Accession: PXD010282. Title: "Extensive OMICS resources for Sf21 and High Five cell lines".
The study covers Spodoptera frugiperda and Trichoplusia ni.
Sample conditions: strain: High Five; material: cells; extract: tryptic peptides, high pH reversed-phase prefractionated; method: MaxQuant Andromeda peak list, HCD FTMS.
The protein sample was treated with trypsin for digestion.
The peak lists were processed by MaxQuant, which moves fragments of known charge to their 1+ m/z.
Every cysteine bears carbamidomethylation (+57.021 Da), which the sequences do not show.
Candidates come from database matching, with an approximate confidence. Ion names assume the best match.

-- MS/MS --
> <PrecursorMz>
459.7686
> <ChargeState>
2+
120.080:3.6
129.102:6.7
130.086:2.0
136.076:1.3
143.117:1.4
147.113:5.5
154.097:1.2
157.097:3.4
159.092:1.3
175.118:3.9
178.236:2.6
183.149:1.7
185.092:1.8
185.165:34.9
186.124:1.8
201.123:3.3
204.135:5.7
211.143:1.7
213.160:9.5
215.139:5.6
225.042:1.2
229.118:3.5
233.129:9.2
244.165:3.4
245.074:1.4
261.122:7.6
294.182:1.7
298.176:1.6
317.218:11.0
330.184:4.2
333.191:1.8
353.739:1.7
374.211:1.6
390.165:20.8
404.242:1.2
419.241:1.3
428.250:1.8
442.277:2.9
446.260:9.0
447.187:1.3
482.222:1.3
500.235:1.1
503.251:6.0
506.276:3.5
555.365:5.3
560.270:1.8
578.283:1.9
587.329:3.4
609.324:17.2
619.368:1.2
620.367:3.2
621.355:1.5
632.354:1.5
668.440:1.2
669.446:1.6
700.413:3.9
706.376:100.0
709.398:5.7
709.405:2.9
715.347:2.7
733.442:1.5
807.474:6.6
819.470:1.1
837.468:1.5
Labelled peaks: y6 (706.376), a2 (185.165), internal-PYE (390.165), y5 (609.324), y3 (317.218), b2 (213.160), internal-PY-CO (233.129), y4 (446.260), internal-PY (261.122), y1-H2O (129.102), internal-LPYE (503.251), y2 (204.135), y1 (147.113), y1-NH3 (130.086), internal-PYELG (560.270), y4-H2O (428.250), y2-H2O (186.124), internal-LP (211.143), internal-LP-CO (183.149), imm Y (136.076)
Possible sequences:
1. VLPYELGK, probability 99%
Elemental formula: C44H71N9O12 | Calculated mass: 917.5222 Da | Matched intensity: 70% | Cleavages seen: 6 of 7 | Measured neutral mass: 917.523 Da